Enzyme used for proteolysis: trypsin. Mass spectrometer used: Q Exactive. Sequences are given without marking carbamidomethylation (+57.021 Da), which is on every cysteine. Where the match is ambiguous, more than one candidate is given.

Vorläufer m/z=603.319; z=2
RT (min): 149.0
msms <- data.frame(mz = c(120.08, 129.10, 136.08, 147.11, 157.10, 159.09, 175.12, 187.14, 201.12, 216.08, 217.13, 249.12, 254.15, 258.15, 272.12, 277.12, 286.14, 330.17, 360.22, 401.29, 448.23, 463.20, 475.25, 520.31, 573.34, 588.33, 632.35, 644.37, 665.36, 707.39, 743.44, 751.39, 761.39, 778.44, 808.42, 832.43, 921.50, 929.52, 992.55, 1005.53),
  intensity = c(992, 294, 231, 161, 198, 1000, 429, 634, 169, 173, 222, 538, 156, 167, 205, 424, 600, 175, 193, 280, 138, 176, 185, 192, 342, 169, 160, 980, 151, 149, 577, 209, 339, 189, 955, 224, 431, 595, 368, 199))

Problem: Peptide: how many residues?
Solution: Its length is 10 residues.

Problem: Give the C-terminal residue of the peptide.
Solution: R, that is, arginine.

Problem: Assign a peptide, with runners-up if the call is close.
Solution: FEWVAGDLIR
P(correct): 99%
Other contenders: none found

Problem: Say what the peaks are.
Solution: 159.09 is W immonium; 120.08 is F immonium; 644.37 is y6; 286.14 is GDL internal; 929.52 is y8; 743.44 is y7; 249.12 is a2; 175.12 is y1; 277.12 is b2; 573.34 is y5; 401.29 is y3; 463.20 is b3

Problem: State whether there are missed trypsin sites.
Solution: No site was missed.

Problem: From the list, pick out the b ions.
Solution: b2 and b3.

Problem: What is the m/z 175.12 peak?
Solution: Assignment for m/z 175.12: y1, i.e. the last residue (R), charge 1+.